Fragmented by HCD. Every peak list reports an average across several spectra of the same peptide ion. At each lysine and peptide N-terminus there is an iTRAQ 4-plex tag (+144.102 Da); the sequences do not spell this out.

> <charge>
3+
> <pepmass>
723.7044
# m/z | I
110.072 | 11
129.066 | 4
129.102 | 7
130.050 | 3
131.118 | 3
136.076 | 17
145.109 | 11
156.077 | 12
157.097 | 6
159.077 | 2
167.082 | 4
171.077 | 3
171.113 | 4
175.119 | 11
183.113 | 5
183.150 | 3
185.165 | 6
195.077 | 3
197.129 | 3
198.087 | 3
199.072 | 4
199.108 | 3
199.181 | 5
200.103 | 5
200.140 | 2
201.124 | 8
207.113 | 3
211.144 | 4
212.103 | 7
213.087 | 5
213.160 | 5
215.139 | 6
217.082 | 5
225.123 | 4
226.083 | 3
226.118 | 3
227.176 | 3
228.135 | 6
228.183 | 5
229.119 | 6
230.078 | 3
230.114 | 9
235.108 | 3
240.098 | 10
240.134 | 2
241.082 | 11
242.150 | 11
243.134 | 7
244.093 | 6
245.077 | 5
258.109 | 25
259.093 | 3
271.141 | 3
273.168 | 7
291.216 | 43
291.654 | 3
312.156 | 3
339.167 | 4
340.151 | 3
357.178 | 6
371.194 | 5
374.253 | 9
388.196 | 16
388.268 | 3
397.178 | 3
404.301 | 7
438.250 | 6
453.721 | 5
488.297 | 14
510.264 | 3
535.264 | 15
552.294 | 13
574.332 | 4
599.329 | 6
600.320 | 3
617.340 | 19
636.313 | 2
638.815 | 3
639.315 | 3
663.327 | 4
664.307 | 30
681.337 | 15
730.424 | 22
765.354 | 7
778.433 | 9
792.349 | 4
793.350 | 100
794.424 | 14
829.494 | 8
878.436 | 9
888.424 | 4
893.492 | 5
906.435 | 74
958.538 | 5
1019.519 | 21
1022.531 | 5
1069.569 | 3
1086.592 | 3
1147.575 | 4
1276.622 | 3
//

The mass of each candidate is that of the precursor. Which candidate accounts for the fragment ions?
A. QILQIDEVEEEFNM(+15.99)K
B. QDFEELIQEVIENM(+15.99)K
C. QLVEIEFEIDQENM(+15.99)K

Candidate B.

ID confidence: 0.99
Fragment assignments:
793.350 → b5
906.435 → b6
291.216 → y1
664.307 → b4
258.109 → internal QE
730.424 → y5-64
1019.519 → b7
617.340 → y4-64
388.196 → b2
681.337 → y4
535.264 → b3
794.424 → y5
488.297 → y3-64
552.294 → y3
241.082 → internal EE-18
242.150 → internal IQ
145.109 → tag ion
240.098 → internal QE-18
878.436 → a6
374.253 → y2-64
230.114 → internal QE-28
829.494 → y6-64
201.124 → internal EV-28
273.168 → b1
243.134 → internal EL
765.354 → a5
229.119 → internal EV
215.139 → internal EL-28
357.178 → internal QEV
185.165 → internal VI-28
438.250 → y2
244.093 → internal EN
893.492 → y6
1022.531 → y7
958.538 → y7-64
213.160 → internal VI
199.181 → internal LI-28
371.194 → internal IQE
888.424 → b6-18
1147.575 → b8
225.123 → internal EL-18
339.167 → internal QEV-18
663.327 → y4-18
226.083 → internal EN-18
1086.592 → y8-64
259.093 → internal EE
1276.622 → b9
227.176 → internal LI
636.313 → a4